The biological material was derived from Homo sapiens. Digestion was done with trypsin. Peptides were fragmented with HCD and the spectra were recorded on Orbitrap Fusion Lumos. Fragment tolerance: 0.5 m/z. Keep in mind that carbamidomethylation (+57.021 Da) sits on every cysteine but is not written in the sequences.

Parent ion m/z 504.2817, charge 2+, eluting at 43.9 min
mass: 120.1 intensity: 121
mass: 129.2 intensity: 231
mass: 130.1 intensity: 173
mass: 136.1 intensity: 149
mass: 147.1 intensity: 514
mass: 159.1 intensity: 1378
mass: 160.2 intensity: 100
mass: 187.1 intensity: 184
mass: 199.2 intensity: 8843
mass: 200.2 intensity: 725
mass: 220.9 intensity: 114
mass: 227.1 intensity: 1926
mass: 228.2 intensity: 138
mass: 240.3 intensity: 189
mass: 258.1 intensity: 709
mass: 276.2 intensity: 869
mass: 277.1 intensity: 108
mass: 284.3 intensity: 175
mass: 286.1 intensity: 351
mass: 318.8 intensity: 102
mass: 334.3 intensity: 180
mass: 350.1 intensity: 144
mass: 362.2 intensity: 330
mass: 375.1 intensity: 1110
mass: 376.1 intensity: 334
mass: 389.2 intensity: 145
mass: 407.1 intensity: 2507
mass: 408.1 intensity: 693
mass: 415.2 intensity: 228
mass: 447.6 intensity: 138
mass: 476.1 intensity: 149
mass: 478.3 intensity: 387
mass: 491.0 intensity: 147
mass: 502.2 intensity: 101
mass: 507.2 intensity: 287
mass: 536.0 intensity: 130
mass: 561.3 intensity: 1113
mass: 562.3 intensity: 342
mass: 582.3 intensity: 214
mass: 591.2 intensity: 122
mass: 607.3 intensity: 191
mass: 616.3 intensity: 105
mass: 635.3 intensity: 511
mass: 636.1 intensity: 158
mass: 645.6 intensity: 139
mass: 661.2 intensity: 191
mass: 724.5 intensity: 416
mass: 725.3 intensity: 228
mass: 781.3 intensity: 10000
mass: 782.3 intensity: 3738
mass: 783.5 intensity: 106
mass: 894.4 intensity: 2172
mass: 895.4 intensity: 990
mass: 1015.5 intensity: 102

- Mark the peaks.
  129.2 y1-H2O | 147.1 y1 | 159.1 immonium W | 199.2 a2 | 227.1 b2 | 258.1 y2-H2O | 276.2 y2 | 375.1 y3 | 376.1 y3+i | 561.3 y4 | 562.3 y4+i | 724.5 y5 | 781.3 y6 | 782.3 y6+i | 894.4 y7 | 895.4 y7+i

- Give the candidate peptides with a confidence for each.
  IIGYWVEK 0.99

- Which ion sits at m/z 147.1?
  m/z 147.1 represents y1, namely the last residue (K), charge 1+.